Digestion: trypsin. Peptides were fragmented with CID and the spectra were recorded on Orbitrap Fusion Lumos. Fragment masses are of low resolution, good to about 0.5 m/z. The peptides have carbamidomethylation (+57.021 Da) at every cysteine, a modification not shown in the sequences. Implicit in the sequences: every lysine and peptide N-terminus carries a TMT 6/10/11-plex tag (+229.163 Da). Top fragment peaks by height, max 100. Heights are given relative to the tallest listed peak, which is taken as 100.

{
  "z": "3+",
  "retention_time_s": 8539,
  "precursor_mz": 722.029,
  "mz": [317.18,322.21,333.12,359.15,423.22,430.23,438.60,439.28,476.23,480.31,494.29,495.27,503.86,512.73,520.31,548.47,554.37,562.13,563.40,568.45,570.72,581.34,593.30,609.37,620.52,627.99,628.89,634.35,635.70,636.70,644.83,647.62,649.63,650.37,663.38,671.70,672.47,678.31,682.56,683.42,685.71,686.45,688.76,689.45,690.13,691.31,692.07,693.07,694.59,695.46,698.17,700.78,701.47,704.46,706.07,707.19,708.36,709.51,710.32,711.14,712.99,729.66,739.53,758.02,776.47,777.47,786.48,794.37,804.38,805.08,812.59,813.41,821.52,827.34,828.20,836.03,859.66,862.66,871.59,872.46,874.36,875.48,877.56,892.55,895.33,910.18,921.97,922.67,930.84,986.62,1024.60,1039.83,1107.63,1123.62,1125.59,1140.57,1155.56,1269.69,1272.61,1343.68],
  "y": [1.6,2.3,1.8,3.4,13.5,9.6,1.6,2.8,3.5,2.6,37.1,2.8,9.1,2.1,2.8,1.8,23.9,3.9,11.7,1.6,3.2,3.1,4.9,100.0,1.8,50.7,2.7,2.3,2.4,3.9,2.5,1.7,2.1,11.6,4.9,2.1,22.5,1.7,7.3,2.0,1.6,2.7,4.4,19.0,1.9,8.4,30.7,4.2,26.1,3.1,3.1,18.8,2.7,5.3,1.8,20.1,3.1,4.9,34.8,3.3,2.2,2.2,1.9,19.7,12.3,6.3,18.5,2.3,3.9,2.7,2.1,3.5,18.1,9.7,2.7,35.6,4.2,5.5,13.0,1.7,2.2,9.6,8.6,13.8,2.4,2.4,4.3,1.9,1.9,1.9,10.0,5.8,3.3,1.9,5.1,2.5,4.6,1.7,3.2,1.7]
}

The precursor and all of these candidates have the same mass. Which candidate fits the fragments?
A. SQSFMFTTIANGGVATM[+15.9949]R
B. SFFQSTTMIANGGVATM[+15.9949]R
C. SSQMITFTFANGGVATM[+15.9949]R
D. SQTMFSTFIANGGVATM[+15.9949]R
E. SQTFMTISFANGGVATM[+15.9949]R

Choice C, SSQMITFTFANGGVATM[+15.9949]R. b and y ions with a match: 12 for A, 15 for B, 21 for C, 11 for D and 17 for E.

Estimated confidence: 99%
Annotation: 322.21 [y2 +M[+15.9949]R], 423.22 [y3 +T], 494.29 [y4 +A], 593.30 [y5 +V], 650.37 [y6 +G], 821.52 [y8 +NG], 892.55 [y9 +A], 520.31 [y10²⁺ +F], 1140.57 [y11 +T], 570.72 [y11²⁺], 663.38 [b4], 776.47 [b5 +I], 877.56 [b6 +T], 1024.60 [b7 +F], 1125.59 [b8 +T], 563.40 [b8²⁺], 1272.61 [b9 +F], 672.47 [b10²⁺ +A], 758.02 [b12²⁺ +NG], 786.48 [b13²⁺ +G], 836.03 [b14²⁺ +V], 871.59 [b15²⁺ +A], 921.97 [b16²⁺ +T], 476.23 [y4-H2O], 689.45 [y7-H2O], 804.38 [y8-NH3], 875.48 [y9-NH3], 1107.63 [b8-H2O], 627.99 [b9-H2O²⁺], 495.27 [y4 isotope]